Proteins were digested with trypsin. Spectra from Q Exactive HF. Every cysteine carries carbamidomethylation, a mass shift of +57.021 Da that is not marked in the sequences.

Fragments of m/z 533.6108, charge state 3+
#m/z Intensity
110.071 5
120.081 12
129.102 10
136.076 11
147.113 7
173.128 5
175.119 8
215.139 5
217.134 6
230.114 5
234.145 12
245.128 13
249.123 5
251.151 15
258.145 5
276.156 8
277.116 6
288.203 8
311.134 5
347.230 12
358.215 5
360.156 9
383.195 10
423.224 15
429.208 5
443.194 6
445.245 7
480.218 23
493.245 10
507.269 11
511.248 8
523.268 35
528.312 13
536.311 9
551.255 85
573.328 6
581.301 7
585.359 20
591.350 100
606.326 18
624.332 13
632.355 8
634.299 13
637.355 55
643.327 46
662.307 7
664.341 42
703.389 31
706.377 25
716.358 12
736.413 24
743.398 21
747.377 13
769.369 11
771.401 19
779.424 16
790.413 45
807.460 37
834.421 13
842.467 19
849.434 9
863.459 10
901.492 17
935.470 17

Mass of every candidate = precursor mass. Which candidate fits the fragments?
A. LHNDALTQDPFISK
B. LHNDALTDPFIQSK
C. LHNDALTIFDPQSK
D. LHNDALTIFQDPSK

A, sequence LHNDALTQDPFISK. Matches among the b and y ions: 12 for A, 9 for B, 9 for C and 9 for D.

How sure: 99%
Identified fragments:
* 110.071 = imm. H
* 120.081 = imm. F
* 129.102 = y(1)-H2O
* 147.113 = y(1)
* 234.145 = y(2)
* 251.151 = b(2)
* 347.230 = y(3)
* 358.215 = PFI internal
* 360.156 = DPF internal
* 383.195 = b(7)++
* 445.245 = PFIS internal
* 480.218 = b(4)
* 551.255 = b(5)
* 591.350 = y(5)
* 664.341 = b(6)
* 706.377 = y(6)
* 747.377 = b(7)-H2O
* 834.421 = y(7)
* 935.470 = y(8)